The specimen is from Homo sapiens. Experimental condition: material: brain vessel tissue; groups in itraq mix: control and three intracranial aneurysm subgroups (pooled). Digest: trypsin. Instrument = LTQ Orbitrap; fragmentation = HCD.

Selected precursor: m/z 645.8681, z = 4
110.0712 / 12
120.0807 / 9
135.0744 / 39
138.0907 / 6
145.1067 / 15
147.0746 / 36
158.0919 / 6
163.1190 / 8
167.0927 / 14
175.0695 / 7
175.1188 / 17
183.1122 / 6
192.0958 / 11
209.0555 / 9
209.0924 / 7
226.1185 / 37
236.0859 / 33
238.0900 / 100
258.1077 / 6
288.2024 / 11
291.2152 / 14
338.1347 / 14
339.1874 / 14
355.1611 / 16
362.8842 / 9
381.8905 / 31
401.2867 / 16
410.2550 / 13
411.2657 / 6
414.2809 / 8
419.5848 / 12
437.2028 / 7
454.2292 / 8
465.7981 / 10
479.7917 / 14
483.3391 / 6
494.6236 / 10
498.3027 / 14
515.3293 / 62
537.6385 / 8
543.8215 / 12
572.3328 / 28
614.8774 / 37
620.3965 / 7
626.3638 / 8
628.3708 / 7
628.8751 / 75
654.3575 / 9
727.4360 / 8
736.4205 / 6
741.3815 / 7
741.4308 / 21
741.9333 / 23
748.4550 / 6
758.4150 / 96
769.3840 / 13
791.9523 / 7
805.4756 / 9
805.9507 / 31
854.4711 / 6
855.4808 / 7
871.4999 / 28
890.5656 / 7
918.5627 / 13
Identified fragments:
175.1188 → y1
288.2024 → y2
401.2867 → y3
515.3293 → y4
758.4150 → y6
871.4999 → y7
339.1874 → b1
411.2657 → b4²⁺
479.7917 → b5²⁺
543.8215 → b6²⁺
362.8842 → b6³⁺
572.3328 → b7²⁺
381.8905 → b7³⁺
628.8751 → b8²⁺
419.5848 → b8³⁺
741.4308 → b10²⁺
494.6236 → b10³⁺
805.9507 → b11²⁺
537.6385 → b11³⁺
855.4808 → b12²⁺
158.0919 → y1-NH3
498.3027 → y4-NH3
626.3638 → y5-H2O
741.3815 → y6-NH3
854.4711 → y7-NH3
654.3575 → y11-NH3²⁺
226.1185 → internal PQ
258.1077 → internal QE
355.1611 → internal PQE
454.2292 → internal PQEV
483.3391 → internal PIK(+144.10)
620.3965 → internal PIK(+144.10)H
748.4550 → internal PIK(+144.10)HQ
805.4756 → internal PIK(+144.10)HQG
110.0712 → immonium H
741.9333 → b10²⁺+i
Matches:
  (+144.10)-H(+57.02)PIK(+144.10)HQGLPQEVLNENLLR	high
Mods: an iTRAQ 4-plex tag on the N-terminus, carbamidomethylation on H1 and an iTRAQ 4-plex tag on K4; Elemental formula: C109[13C]6H190N34[15N]2O31; Bonds covered: 14 of 18; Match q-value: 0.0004; From protein: Alpha-S1-casein (CSN1S1, P02662); Residues: 19-37; Organism: Bos taurus; Order not fixed by the main ion series: P2-K4, P9-Q10, N14-E15